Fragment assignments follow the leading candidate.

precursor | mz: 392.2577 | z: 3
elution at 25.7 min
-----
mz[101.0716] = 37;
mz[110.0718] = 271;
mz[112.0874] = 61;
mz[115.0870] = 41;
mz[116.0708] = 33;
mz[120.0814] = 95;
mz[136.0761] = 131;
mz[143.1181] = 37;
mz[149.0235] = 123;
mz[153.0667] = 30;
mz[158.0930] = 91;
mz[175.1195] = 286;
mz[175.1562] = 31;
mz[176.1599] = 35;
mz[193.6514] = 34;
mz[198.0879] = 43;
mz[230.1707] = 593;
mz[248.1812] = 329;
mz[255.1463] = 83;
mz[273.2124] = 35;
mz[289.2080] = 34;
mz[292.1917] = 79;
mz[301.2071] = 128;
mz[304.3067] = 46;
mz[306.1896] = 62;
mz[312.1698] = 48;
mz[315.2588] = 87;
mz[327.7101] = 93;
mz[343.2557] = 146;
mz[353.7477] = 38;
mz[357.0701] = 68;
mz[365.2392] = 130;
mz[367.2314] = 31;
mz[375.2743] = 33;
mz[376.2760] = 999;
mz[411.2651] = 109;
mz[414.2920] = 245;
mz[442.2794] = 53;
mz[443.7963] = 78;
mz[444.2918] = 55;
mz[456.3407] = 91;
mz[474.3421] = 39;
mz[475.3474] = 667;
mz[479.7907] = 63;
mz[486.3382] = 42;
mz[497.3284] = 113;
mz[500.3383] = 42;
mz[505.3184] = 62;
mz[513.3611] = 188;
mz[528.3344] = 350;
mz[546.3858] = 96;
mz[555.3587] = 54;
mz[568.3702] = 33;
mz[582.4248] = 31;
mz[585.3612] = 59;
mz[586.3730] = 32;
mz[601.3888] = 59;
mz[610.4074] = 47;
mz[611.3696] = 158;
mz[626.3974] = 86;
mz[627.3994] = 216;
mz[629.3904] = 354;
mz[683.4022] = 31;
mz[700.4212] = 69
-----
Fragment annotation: [(376.2760, "y1 +K(tmt)"), (475.3474, "y2 +V"), (546.3858, "y3 +A"), (292.1917, "y6+++ +INT"), (301.2071, "b1 +(tmt)-A"), (414.2920, "b2 +I"), (528.3344, "b3 +N"), (629.3904, "b4 +T"), (700.4212, "b5 +A"), (611.3696, "b4-H2O"), (683.4022, "b5-NH3"), (273.2124, "a1"), (500.3383, "a3"), (601.3888, "a4"), (230.1707, "cleaved tag")]
Matches:
1. (tmt)-AINTAVK(tmt)	0.98
PTMs: a TMT 6/10/11-plex tag on the N-terminus and a TMT 6/10/11-plex tag on K7; Precursor error: +2.2 ppm; Intensity explained: 49%

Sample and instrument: The biological source of the sample is Rattus norvegicus. Digest: trypsin. Mass spectrometer Q Exactive HF, fragmentation HCD.